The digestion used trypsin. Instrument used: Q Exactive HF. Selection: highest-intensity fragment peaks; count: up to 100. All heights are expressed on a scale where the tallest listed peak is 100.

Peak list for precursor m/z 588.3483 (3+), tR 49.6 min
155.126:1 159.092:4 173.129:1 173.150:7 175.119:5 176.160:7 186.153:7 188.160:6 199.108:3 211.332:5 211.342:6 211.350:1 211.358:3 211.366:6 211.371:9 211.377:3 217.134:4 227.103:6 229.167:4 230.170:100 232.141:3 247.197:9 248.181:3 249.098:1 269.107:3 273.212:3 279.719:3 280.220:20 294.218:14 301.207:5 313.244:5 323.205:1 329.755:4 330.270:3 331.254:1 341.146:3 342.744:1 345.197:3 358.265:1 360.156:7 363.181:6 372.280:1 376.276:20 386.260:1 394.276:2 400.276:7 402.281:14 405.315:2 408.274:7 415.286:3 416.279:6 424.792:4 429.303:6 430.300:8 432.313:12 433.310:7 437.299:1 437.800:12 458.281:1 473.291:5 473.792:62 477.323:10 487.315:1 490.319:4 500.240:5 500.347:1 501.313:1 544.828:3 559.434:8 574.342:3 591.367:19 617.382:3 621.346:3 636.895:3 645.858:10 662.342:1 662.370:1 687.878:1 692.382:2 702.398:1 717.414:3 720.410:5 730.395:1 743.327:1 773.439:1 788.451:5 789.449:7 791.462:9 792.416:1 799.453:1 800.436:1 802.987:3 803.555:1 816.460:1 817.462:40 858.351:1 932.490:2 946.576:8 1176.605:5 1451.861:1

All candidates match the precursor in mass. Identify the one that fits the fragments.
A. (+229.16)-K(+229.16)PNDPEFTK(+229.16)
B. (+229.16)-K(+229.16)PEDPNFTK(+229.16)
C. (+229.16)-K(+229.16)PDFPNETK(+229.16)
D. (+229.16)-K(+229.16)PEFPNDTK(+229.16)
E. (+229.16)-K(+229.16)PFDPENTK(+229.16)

E. Matching the b and y ions to the spectrum gives 5 for A, 5 for B, 9 for C, 5 for D and 12 for E.

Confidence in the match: 99%
Annotation:
- 230.170: tag ion
- 294.218: b1++
- 341.146: internal PEN
- 342.744: b2++
- 358.265: y1-H2O
- 360.156: internal PFD
- 376.276: y1
- 416.279: b3++
- 473.792: b4++
- 477.323: y2
- 559.434: a1
- 574.342: y3-NH3
- 591.367: y3
- 702.398: y4-H2O
- 720.410: y4
- 799.453: y5-H2O
- 800.436: y5-NH3
- 803.555: a3
- 817.462: y5
- 932.490: y6
- 946.576: b4
- 1176.605: y8